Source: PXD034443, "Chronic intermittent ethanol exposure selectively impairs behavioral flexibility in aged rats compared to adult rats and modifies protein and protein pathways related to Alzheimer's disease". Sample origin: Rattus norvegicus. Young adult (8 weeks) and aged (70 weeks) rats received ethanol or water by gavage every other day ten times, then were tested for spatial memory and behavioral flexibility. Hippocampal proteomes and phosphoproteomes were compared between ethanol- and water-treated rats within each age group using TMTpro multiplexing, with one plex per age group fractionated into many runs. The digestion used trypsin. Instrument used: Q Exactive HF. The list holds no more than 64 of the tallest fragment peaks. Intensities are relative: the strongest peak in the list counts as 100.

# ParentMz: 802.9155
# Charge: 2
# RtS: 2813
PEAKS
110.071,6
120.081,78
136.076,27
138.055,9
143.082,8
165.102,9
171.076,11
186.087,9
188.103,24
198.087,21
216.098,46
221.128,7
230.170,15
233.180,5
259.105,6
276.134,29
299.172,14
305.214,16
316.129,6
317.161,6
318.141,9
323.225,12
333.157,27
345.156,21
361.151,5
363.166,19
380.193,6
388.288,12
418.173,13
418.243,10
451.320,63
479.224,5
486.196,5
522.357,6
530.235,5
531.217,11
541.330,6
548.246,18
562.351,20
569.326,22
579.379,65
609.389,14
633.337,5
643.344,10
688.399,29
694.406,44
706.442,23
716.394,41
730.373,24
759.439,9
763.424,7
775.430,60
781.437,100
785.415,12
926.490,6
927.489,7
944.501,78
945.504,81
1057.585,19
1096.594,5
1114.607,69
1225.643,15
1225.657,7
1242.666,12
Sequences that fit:
1. NTFQGIYSDQK(+304.21) | 99%
PTMs: a TMTpro tag on K11
Theoretical neutral mass: 1603.8167 Da
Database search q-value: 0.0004
Measured neutral mass: 1603.816 Da
Matched peaks:
120.08,imm. F
136.08,imm. Y
186.09,int(QG)
188.10,a2
198.09,b2-H2O
216.10,b2
276.13,int(FQ)
299.17,int(QGI)
305.21,intact tag
333.16,int(FQG)
345.16,b3-H2O
363.17,b3
451.32,y1
530.24,b5-H2O
531.22,b5-NH3
548.25,b5
562.35,y2-NH3
579.38,y2
694.41,y3
763.42,y4-H2O
781.44,y4
926.49,y5-H2O
927.49,y5-H2O M+1
944.50,y5
945.50,y5 M+1
1057.59,y6
1096.59,y7-H2O
1114.61,y7
1225.64,y8-NH3
1242.67,y8